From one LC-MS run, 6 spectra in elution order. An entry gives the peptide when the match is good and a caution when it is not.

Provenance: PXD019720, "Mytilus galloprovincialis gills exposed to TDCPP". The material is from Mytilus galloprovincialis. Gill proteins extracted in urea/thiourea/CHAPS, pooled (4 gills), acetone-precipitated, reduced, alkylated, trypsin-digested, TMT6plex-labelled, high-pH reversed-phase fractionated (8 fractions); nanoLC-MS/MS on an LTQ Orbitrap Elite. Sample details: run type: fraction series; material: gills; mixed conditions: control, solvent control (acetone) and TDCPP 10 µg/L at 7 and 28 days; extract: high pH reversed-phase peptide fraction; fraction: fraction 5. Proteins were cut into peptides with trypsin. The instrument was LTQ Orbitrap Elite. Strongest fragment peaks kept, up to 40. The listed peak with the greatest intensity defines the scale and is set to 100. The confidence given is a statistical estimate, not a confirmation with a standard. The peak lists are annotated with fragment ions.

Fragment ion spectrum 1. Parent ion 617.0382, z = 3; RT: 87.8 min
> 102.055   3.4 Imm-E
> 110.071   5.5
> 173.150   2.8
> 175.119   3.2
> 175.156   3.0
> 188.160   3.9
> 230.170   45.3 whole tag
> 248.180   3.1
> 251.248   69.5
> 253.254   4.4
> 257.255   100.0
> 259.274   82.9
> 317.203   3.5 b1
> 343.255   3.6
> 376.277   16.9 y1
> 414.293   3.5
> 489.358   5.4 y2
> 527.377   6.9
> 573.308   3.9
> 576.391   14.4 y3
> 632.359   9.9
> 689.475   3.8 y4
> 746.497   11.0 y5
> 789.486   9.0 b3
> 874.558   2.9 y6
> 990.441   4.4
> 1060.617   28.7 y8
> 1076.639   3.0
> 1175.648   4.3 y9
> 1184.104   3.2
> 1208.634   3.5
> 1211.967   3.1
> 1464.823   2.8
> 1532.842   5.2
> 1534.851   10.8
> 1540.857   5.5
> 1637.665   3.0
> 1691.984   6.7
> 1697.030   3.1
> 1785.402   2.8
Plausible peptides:
* [TMT6plex]-SK[TMT6plex]N[Deamidated]GEQGLSLK[TMT6plex] (0.90)
Chemical formula: C72[13C]12H144N17[15N]3O25
Calculated monoisotopic mass: 1848.0925 Da
Protein match: Metalloendopeptidase (MGAL_10B021822, A0A8B6HP21)
Measured neutral mass: 1848.093 Da

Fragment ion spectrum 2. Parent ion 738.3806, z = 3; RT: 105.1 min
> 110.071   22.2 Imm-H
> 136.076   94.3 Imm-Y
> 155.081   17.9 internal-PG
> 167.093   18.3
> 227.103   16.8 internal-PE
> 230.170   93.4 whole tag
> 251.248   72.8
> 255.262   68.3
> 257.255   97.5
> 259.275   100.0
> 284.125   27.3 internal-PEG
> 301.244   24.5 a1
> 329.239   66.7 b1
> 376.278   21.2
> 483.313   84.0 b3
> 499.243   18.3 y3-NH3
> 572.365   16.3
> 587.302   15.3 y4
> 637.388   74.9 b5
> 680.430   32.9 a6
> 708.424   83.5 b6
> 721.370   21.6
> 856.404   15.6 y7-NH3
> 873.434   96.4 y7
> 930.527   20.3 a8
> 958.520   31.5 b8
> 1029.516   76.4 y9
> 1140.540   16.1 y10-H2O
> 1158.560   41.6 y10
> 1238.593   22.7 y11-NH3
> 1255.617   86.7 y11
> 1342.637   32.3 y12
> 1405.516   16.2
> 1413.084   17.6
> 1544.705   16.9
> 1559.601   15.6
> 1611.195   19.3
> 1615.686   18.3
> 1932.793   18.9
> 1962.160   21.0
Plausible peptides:
* [TMT6plex]-VPGPGAYSPEGVGQTAH[Carbamidomethyl]FR (0.70)
Measured neutral mass: 2212.120 Da

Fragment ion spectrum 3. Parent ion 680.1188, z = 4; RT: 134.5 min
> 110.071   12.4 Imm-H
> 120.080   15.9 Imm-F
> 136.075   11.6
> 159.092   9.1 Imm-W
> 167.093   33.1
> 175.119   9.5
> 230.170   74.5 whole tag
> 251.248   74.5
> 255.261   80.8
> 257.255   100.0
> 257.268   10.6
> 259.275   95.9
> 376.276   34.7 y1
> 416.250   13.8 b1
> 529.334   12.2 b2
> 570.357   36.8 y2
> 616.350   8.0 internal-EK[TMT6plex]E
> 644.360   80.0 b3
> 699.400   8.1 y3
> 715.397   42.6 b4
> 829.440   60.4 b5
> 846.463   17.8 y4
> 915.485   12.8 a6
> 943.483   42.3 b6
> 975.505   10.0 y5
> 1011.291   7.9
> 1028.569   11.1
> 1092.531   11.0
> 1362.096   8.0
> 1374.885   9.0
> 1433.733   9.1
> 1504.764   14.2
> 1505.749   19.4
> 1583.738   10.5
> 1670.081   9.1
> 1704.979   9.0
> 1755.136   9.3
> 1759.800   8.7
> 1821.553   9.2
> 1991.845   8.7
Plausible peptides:
* [TMT6plex]-WLDANNLAEK[TMT6plex]EEFEH[Carbamidomethyl]K[TMT6plex] (0.75)
Measured neutral mass: 2716.446 Da

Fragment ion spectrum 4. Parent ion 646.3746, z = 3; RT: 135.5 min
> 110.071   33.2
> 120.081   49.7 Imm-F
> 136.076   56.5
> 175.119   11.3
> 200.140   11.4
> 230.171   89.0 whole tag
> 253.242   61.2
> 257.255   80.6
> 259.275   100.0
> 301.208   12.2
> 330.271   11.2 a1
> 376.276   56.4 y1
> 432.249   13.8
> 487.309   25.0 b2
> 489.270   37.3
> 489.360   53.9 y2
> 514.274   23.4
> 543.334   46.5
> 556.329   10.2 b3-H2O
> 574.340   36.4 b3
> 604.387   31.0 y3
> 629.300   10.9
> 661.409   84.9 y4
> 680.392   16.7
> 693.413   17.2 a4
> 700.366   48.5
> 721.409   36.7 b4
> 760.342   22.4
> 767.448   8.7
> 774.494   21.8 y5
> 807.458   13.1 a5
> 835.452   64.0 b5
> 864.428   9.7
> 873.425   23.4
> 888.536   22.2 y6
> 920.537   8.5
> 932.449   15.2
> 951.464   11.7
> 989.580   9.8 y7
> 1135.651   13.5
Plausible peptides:
* K[TMT6plex]ESFNLTNLGDLK[TMT6plex] (0.95)
Chemical formula: C81[13C]8H147N19[15N]2O26
Calculated monoisotopic mass: 1936.1035 Da
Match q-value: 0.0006
Protein match: phosphoenolpyruvate carboxykinase (GTP) (MGAL_10B018446, A0A8B6CG53)
Measured neutral mass: 1936.102 Da

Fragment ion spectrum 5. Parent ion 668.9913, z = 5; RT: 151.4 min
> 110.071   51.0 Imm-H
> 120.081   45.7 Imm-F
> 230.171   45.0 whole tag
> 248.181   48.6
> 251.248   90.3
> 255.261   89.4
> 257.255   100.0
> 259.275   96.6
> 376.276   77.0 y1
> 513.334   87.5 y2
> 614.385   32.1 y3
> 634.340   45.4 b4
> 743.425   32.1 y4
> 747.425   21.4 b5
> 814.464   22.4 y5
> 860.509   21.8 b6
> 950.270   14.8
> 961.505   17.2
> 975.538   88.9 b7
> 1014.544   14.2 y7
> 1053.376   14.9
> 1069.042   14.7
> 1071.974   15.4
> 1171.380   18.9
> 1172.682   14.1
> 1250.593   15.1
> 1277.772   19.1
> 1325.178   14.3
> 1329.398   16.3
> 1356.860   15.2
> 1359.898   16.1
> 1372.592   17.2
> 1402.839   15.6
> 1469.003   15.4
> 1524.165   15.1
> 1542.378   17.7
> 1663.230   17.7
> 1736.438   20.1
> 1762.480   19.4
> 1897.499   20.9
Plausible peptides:
* [TMT6plex]-GEAFILN[Deamidated]GK[TMT6plex]K[TMT6plex]PGEAIIEAAETHK[TMT6plex] (0.90)
Chemical formula: C140[13C]16H254N32[15N]4O43
Calculated monoisotopic mass: 3339.9214 Da
Protein match: UspA domain-containing protein (MGAL_10B067044, A0A8B6GA85)
Measured neutral mass: 3339.920 Da

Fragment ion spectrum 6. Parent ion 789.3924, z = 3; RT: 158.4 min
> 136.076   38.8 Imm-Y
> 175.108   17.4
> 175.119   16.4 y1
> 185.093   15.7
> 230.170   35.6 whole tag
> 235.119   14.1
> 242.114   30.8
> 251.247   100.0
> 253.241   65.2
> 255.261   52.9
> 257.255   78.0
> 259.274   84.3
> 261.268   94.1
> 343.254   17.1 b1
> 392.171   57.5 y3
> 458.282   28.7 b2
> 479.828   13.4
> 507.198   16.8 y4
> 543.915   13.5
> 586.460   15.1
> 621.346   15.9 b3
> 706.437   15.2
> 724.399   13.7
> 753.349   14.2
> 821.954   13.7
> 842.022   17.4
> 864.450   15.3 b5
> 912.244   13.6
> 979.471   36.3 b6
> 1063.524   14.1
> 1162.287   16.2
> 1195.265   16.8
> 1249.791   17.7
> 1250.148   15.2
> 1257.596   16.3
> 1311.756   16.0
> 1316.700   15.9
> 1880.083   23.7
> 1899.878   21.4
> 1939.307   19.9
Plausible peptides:
* [TMT6plex]-LDYWGDNYVFK[TMT6plex]N[Deamidated]GC[Carbamidomethyl]R (0.90)
Chemical formula: C102[13C]8H158N24[15N]2O30S
Calculated monoisotopic mass: 2365.1567 Da
Measured neutral mass: 2365.155 Da